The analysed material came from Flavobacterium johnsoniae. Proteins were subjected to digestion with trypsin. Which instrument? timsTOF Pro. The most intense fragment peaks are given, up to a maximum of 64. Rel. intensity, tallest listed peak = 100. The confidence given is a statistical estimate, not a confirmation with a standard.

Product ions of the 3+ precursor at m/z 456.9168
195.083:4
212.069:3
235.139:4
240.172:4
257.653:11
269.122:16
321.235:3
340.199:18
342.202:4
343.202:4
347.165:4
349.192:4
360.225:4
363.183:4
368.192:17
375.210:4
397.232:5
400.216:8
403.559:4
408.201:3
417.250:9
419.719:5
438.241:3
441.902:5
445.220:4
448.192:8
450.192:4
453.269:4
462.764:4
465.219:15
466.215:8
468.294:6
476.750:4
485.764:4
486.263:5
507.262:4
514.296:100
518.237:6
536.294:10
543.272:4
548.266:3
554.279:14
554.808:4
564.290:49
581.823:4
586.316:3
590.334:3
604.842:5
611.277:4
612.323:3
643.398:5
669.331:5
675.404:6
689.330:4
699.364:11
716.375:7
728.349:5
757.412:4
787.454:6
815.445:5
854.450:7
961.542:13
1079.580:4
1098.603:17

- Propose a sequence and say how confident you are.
  GNVHGVYKPGNVK, probability 99%

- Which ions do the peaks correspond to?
  m/z 360.225: y3
m/z 417.250: y4
m/z 514.296: y5
m/z 257.653: y5++
m/z 961.542: y9
m/z 1098.603: y10
m/z 408.201: b4
m/z 465.219: b5
m/z 564.290: b6
m/z 476.750: b9++
m/z 343.202: y3-NH3
m/z 400.216: y4-NH3
m/z 448.192: b5-NH3
m/z 419.719: b8-NH3++
m/z 536.294: a6
m/z 269.122: internal-PGN
m/z 368.192: internal-PGNV

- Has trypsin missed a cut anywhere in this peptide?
  None.

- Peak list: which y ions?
  y3, y4, y5, y9 and y10.